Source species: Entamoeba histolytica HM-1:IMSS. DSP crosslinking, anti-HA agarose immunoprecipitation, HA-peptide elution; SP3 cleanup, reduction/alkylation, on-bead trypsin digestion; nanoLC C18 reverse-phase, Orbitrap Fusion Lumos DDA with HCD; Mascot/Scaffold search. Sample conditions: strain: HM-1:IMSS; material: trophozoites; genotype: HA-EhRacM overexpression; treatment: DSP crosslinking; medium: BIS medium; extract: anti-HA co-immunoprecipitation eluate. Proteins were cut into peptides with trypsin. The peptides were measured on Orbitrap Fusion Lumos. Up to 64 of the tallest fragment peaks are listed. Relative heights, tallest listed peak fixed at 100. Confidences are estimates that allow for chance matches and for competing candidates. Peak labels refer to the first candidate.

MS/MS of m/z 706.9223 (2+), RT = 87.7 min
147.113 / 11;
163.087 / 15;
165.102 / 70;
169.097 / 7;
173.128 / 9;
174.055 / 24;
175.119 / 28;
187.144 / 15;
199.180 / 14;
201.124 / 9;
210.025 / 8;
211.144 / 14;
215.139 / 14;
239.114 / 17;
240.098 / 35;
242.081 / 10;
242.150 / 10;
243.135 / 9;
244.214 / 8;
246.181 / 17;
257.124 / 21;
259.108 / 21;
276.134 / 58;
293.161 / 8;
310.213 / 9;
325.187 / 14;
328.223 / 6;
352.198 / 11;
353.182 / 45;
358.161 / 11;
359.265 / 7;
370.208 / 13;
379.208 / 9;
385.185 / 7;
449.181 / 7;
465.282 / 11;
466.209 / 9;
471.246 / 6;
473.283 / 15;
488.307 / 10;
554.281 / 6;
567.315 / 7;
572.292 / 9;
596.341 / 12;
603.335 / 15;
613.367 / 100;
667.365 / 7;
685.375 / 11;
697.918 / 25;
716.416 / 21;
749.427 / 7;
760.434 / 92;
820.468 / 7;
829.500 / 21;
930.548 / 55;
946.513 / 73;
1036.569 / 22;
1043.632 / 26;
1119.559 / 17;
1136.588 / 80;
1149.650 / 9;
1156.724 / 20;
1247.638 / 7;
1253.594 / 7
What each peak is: 147.113 [y1]; 246.181 [y2]; 359.265 [y3]; 488.307 [y4]; 603.335 [y5]; 716.416 [y6]; 829.500 [y7]; 930.548 [y8]; 1043.632 [y9]; 1156.724 [y10]; 257.124 [b2]; 370.208 [b3]; 239.114 [b2-18]; 240.098 [b2-17]; 352.198 [b3-18]; 353.182 [b3-17]; 465.282 [b4-18]; 567.315 [b5-17]; 1036.569 [b9-18]; 1149.650 [b10-18]; 697.918 [p-18^2+]; 310.213 [int(LIT-18)]; 328.223 [int(LIT)]; 358.161 [int(IDE)]; 471.246 [int(LIDE)]
Best candidate: QQLITLIDEIVK (99%)
Modified residues: none; Chemical formula: C64H113N15O20; Backbone bonds with an ion: 10 of 11; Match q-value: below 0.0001; Source protein: Pumilio domain-containing protein C6G9.14, putative (EHI_012320, C4LTM5); Location: 325-336